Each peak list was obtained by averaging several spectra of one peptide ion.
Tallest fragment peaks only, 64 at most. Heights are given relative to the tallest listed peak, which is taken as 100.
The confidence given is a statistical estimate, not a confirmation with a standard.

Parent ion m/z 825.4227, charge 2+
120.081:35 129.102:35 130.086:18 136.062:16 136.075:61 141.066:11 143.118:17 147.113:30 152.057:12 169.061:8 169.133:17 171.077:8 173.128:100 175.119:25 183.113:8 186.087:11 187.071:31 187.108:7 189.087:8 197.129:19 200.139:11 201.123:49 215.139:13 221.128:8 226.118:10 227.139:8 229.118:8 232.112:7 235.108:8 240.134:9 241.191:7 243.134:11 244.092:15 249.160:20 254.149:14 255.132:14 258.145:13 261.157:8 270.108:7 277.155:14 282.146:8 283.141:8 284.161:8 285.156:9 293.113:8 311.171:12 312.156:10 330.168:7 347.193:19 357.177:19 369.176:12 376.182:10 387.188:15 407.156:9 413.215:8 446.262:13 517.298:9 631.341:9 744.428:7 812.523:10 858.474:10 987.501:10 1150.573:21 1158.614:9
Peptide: SLEGIYENLNAVAEK, probability 99%
Molecular formula: C72H116N18O26
Theoretical neutral mass: 1648.8308 Da
Intensity explained: 63%
Cleavages seen: 11 of 14
Residues the ladder does not order: S1-L2, Y6-E7, A13-E14
Assignments:
y1 147.11
y3 347.19
y4 446.26
y5 517.30
y6 631.34
y7 744.43
y8 858.47
y10 1150.57
b2 201.12
b3 330.17
b4 387.19
y1-H2O 129.10
y1-NH3 130.09
y2-H2O 258.15
b2-H2O 183.11
b3-H2O 312.16
b4-H2O 369.18
a2 173.13
int EG-H2O 169.06
int NA 186.09
int EG 187.07
int LE-CO 215.14
int LE 243.13
int EN 244.09
int IY-CO 249.16
int IY 277.16
int NAV 285.16
int YE 293.11
int ENL 357.18
int YEN 407.16
int NLNA 413.22
immonium Y 136.08

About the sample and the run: The analysed material came from Escherichia coli. Method used for fragmentation: HCD.